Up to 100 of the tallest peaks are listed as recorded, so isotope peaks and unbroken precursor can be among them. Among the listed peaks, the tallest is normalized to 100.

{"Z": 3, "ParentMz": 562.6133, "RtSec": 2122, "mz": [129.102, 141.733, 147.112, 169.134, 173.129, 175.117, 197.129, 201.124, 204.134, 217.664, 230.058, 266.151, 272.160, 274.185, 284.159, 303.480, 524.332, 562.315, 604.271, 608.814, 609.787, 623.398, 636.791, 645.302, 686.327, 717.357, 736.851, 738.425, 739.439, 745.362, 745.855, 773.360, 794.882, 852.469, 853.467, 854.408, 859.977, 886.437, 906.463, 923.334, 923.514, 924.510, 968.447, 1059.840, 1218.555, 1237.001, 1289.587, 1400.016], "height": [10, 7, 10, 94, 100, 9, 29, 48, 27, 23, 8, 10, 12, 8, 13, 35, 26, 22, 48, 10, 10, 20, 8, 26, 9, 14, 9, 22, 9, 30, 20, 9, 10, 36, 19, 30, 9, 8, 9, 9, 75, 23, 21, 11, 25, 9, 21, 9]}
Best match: PVSIASYNHLGNNDGK [near certain, 99%]
Modifications: none
Molecular formula: C72H112N22O25
Calculated mass: 1684.8169 Da
Error: +0.7 ppm
Cleavages seen: 11 of 15
Source protein: Inositol-3-phosphate synthase (Inos, O97477)
Neutral mass: 1684.818 Da
Fragment assignments:
129.102 y(1)-H2O
147.112 y(1)
169.134 a(2)
173.129 int(SI-CO)
197.129 b(2)
201.124 int(SI)
204.134 y(2)
266.151 b(3)-H2O
272.160 int(SIA)
284.159 b(3)
604.271 y(6)
609.787 y(11)^2
636.791 y(12)-NH3^2
645.302 y(12)^2
717.357 y(7)
736.851 y(14)-NH3^2
745.362 y(14)^2
794.882 y(15)^2
854.408 y(8)
968.447 y(9)
1218.555 y(11)
1289.587 y(12)

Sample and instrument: Taxonomy: Drosophila melanogaster. Conditions of this sample: material: cultured cells; medium: Schneider's Drosophila medium; time: 48 h. The peptides result from digestion with trypsin. MS instrument: Q Exactive HF | fragmentation: HCD.